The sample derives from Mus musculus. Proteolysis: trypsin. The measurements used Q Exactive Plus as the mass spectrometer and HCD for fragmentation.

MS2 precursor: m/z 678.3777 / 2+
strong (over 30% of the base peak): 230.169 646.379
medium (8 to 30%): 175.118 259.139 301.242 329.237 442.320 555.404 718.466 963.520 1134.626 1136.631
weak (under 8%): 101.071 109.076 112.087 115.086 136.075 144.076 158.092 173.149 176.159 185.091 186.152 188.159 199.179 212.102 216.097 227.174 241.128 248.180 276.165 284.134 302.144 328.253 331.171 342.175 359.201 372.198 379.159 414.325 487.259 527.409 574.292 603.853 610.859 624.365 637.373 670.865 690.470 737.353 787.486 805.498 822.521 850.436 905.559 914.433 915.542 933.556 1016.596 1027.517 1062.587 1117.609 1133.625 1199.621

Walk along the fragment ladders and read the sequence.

The precursor m/z of 678.3777 at charge 2+ translates to a neutral mass of 1354.741 Da.

From a start of water plus a proton (19.018), the y ions read from the C-terminal end:
y1 175.118: +156.100 = R
y2 276.165: +101.047 = T
y 914.433: +638.268 = a gap of unknown composition
y 1027.517: +113.084 = L/I
Subtracting the last y ion from MH+: 328.23 = V with the terminal +229.16

The b-ion series, read from the N-terminus, with a start of 1.007 (one proton):
b1 329.237: +328.230 = V with the terminal +229.16
b2 442.320: +113.083 = L/I
b3 555.404: +113.084 = L/I
b4 718.466: +163.062 = Y
b5 805.498: +87.032 = S
b6 933.556: +128.058 = Q
The last b ion falls 404.18 short of MH+ minus water, which corresponds to a gap of unknown composition

From b 933.556, y 276.165 and the neutral mass: 147.03 = M(+15.99)

Result: [TMT6plex]-VLIYSQM[Oxidation]TR, 1354.748 Da (calculated). The mass differences alone cannot distinguish L from I.

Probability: 0.99
Marked peaks:
y1+	175.118
y2+	276.165
y7+	914.433
y8+	1027.517
b1+	329.237
b2+	442.320
b3+	555.404
b4+	718.466
b5+	805.498
b6+	933.556
y1-NH3+	158.092
y2-NH3+	259.139
y3-CH4SO+	359.201
y4-CH4SO+	487.259
y5-CH4SO+	574.292
y6-CH4SO+	737.353
y7-CH4SO+	850.436
y8-CH4SO+	963.520
b5-H2O+	787.486
b6-H2O+	915.542
b7-CH4SO+	1016.596
b7-H2O+	1062.587
a1+	301.242
a2+	414.325
a3+	527.409
a4+	690.470
a6+	905.559
precursor-CH4SO++	646.379
internal-YSQ	379.159
imm(Q)	101.071
imm(R-NH3)	112.087
imm(Y)	136.075
cleaved tag	230.169